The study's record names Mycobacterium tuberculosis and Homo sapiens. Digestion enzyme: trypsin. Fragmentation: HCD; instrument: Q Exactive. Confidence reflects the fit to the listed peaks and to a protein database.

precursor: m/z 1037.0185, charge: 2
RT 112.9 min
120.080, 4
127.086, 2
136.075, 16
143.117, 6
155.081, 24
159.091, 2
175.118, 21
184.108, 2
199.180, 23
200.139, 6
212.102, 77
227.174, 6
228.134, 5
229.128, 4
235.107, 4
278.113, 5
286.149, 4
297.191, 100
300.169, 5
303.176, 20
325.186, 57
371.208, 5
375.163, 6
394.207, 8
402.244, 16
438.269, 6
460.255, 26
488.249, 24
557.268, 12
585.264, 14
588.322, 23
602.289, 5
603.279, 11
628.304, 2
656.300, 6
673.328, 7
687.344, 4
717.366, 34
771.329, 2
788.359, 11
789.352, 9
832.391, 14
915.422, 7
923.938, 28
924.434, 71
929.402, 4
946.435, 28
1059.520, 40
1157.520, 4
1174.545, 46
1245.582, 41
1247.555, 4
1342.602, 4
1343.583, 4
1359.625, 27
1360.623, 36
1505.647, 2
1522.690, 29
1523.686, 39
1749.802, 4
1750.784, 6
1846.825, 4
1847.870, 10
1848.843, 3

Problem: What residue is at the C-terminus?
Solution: R, arginine.

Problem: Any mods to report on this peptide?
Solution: No, nothing to report.

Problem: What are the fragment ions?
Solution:
* 175.118 = y1
* 303.176 = y2
* 402.244 = y3
* 588.322 = y4
* 717.366 = y5
* 832.391 = y6
* 946.435 = y7
* 1059.520 = y8
* 1174.545 = y9
* 1245.582 = y10
* 1359.625 = y11
* 1522.690 = y12
* 1749.802 = y15
* 923.938 = y16 2+
* 227.174 = b2
* 438.269 = b5
* 286.149 = y2-NH3
* 929.402 = y7-NH3
* 1157.520 = y9-NH3
* 1342.602 = y11-NH3
* 915.422 = y16-NH3 2+
* 199.180 = a2
* 127.086 = int PG-CO
* 155.081 = int PG
* 200.139 = int LN-CO
* 212.102 = int PGG
* 228.134 = int LN
* 278.113 = int YN
* 325.186 = int IPGG
* 488.249 = int PGGIY
* 602.289 = int PGGIYN
* 136.075 = Imm-Y
* 159.091 = Imm-W
* 1360.623 = y11 isotope
* 1523.686 = y12 isotope

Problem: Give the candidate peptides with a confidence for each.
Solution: IIPGGIYNADLNDEWVQR
Probability correct: 0.99
Could also be: none

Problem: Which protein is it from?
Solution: Cystatin-SN (CST1, P01037, Homo sapiens), residues 29 to 46.

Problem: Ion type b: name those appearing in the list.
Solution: b2 and b5.